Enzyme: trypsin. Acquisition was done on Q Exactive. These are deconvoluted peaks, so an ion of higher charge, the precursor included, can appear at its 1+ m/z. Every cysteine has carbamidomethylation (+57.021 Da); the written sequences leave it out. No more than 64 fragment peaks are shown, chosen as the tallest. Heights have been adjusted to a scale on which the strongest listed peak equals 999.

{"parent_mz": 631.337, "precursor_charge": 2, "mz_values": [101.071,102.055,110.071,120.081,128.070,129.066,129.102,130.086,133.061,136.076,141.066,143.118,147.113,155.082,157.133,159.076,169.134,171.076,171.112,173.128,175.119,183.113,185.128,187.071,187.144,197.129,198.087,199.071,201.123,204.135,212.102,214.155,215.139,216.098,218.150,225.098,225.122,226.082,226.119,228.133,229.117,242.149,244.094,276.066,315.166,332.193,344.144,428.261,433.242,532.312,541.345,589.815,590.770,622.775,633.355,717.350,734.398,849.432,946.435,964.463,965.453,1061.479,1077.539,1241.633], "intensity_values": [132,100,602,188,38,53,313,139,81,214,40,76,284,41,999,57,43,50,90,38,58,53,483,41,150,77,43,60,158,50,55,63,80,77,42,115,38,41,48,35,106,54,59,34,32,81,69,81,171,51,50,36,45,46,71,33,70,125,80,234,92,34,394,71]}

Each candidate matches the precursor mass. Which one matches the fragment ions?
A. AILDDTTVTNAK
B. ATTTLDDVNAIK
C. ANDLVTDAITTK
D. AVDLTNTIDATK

Pick A, AILDDTTVTNAK.

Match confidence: 99%
Labelled peaks: 157.133: a2, 185.128: b2, 1077.539: y10, 129.102: y1-H2O, 147.113: y1, 964.463: y9, 433.242: y4, 201.123: y2-NH3, 130.086: y1-NH3, 849.432: y8, 229.117: int(LD), 332.193: y3, 946.435: y9-H2O, 216.098: int(TN), 633.355: y6, 734.398: y7, 344.144: int(LDD), 532.312: y5, 198.087: int(TN-H2O), 218.150: y2, 315.166: y3-NH3